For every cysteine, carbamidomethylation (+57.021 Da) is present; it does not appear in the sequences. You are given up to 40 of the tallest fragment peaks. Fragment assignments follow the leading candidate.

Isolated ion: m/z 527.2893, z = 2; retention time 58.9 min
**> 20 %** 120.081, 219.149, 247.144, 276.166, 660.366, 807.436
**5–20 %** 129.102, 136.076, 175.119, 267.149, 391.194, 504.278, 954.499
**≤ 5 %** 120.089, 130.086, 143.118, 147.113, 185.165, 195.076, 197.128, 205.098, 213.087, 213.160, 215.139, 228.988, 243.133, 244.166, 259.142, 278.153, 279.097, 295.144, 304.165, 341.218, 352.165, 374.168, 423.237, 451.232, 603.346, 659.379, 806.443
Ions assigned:
  120.081 imm. F
  175.119 y1
  185.165 int. VL-CO
  205.098 int. FG
  213.160 int. VL
  219.149 a2
  247.144 b2
  259.142 y2-NH3
  267.149 int. FF-CO
  276.166 y2
  295.144 int. FF
  304.165 int. FGV
  352.165 int. FFG
  374.168 y3-NH3
  391.194 y3
  423.237 a4
  451.232 b4
  504.278 y4
  603.346 y5
  660.366 y6
  807.436 y7
  954.499 y8
ID: VFFGVLN[Deamidated]TR
Est. probability: 99%
Also possible: none in contention
Modified residues: deamidation on N7
Elemental formula: C50H76N12O13
Error: -1.4 ppm
Bonds covered: 8 of 8
Stretches of unproven order: none

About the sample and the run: Conditions of this sample: organism: Metallosphaera javensis; material: whole cells; treatment: none (host monoculture). Digestion protease: trypsin. The instrument in this experiment was Orbitrap Exploris 480; ions were fragmented by HCD.